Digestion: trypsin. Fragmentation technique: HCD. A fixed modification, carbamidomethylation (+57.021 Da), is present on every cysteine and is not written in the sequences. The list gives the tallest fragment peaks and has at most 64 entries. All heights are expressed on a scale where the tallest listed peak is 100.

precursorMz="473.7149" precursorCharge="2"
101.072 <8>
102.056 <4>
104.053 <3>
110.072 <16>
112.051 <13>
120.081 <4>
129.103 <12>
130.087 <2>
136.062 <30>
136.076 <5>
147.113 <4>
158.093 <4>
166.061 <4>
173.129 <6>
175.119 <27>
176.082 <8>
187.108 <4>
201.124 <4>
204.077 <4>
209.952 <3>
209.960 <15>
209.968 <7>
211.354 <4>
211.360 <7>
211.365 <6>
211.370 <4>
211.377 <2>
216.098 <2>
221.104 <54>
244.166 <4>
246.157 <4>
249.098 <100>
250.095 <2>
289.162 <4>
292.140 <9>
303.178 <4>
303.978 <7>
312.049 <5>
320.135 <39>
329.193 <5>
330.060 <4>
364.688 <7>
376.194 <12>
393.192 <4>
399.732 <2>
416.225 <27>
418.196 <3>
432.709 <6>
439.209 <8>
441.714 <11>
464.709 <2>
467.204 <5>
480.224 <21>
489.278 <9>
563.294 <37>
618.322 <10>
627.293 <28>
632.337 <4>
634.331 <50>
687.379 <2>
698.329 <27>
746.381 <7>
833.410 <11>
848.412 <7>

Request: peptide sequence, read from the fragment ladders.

The precursor appears at m/z 473.7149 with charge 2+; its neutral mass is 945.415 Da.

Beginning at water plus a proton (19.018), read the y ions from the C-terminus:
y1 175.119: +156.101 = R
y2 246.157: +71.038 = A
y3 393.192: +147.035 = M(+15.99)
y4 480.224: +87.032 = S
y5 627.293: +147.069 = F
y6 698.329: +71.036 = A
From the last y ion to the intact peptide (MH+): 248.09 = a gap that may be M(+15.99) + T (this step gives no order)

The b series goes from the N-terminus, and its starting value is a proton (1.007):
b2 249.098: +248.091 = a gap that may be M(+15.99) + T (this step gives no order)
b3 320.135: +71.037 = A
b4 467.204: +147.069 = F

Together the steps give <gap 248.091>AFSM(+15.99)AR, with each open stretch written as its mass.

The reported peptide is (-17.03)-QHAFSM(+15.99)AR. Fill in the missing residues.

The gap of 248.091 is (-17.03)-QH, calculated 248.091.
Its calculated mass is 945.413 Da, and the precursor gives 945.415.

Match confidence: 99%
Ion assignments: 101.072 -> immonium Q; 104.053 -> immonium M; 110.072 -> immonium H; 120.081 -> immonium F; 158.093 -> y(1)-NH3+; 175.119 -> y(1)+; 221.104 -> a(2)+; 246.157 -> y(2)+; 249.098 -> b(2)+; 292.140 -> a(3)+; 320.135 -> b(3)+; 329.193 -> y(3)-CH4SO+; 393.192 -> y(3)+; 416.225 -> y(4)-CH4SO+; 418.196 -> y(7)++; 439.209 -> a(4)+; 441.714 -> precursor-CH4SO++; 464.709 -> precursor-H2O++; 467.204 -> b(4)+; 480.224 -> y(4)+; 563.294 -> y(5)-CH4SO+; 627.293 -> y(5)+; 634.331 -> y(6)-CH4SO+; 698.329 -> y(6)+